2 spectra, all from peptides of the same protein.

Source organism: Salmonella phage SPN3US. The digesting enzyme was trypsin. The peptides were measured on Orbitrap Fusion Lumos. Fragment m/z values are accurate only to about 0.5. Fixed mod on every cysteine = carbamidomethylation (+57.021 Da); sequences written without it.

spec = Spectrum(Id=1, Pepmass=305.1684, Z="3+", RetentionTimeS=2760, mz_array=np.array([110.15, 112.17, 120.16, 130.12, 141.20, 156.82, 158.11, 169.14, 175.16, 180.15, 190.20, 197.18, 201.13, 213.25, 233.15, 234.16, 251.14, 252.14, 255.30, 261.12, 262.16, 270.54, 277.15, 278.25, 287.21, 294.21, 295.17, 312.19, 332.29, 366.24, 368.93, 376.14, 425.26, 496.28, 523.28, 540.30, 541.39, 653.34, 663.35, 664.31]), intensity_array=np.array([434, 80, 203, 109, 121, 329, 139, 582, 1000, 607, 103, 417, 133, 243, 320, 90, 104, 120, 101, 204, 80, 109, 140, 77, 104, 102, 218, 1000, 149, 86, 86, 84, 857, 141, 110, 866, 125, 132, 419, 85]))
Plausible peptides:
- LM(+15.99)LDIHR (confidence 98%)
Matched peaks: H immonium 110.15, y2(2+) 156.82, y1-NH3 158.11, y1 175.16, y3(2+) 213.25, a2 233.15, b2 261.12, y4(2+) 270.54, y2-H2O 294.21, y2-NH3 295.17, y2 312.19, y3 425.26, y4-NH3 523.28, y4 540.30, y4 isotope 541.39, y5 653.34

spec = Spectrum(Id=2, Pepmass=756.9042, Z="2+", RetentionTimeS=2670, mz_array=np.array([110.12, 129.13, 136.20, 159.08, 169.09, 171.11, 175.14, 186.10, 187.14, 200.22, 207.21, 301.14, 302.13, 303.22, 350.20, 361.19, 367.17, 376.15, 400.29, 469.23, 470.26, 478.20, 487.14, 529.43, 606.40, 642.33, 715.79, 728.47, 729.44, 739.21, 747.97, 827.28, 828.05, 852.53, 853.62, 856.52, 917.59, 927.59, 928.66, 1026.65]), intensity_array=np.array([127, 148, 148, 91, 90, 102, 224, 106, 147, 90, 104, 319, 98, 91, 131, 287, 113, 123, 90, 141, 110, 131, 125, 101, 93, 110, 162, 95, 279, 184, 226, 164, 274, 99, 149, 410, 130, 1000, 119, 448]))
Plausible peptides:
- GEDGQVATPELIKR (confidence 99%)
Matched peaks: a2 159.08, b2-H2O 169.09, y1 175.14, b2 187.14, b3 302.13, y2 303.22, b5-H2O 469.23, b5 487.14, y4 529.43, y11(2+) 606.40, y13(2+) 728.47, p-H2O(2+) 747.97, y7 856.52, y8 927.59, y8 isotope 928.66, y9 1026.65

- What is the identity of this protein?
  Uncharacterized protein (SPN3US_0243, G5DEY6).

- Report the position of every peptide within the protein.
  GEDGQVATPELIKR (398-411), LMLDIHR (449-455).

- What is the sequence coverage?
  The protein has 491 residues and they cover 21 of them (4%).